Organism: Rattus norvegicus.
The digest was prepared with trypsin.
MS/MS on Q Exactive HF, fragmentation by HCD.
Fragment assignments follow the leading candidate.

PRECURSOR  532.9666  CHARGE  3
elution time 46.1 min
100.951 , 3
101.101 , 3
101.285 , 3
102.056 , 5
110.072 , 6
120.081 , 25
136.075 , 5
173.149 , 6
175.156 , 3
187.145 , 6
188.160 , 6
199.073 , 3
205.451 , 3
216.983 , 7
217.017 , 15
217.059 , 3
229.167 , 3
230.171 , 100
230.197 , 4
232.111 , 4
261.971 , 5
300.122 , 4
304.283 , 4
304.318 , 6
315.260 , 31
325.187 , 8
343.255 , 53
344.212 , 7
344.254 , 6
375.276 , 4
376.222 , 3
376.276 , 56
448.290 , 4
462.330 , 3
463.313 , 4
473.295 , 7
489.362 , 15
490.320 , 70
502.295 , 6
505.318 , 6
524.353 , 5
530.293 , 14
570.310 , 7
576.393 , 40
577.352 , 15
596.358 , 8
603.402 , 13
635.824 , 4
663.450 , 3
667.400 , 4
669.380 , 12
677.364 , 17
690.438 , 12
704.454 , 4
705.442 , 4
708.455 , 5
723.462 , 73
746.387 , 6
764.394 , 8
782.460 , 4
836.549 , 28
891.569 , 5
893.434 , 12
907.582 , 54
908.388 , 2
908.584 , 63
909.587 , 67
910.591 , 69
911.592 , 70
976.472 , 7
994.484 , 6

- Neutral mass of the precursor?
  (m/z − 1.00728) × 3 = 1595.878 Da.

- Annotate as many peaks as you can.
  imm(E) (102.056) | imm(F) (120.081) | intact tag (230.171) | b1 (344.212) | y1 (376.276) | y2-17 (473.295) | y2 (490.320) | a2 (502.295) | b2 (530.293) | y3 (603.402) | b3 (677.364) | y4 (704.454) | b4-18 (746.387) | b4 (764.394) | b5 (893.434) | b6-18 (976.472) | b6 (994.484)

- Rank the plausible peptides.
  1) [TMT6plex]-NWFSETLNK[TMT6plex] (0.99)

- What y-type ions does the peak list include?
  y1, y2, y3 and y4.

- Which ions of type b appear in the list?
  b1, b2, b3, b4, b5 and b6.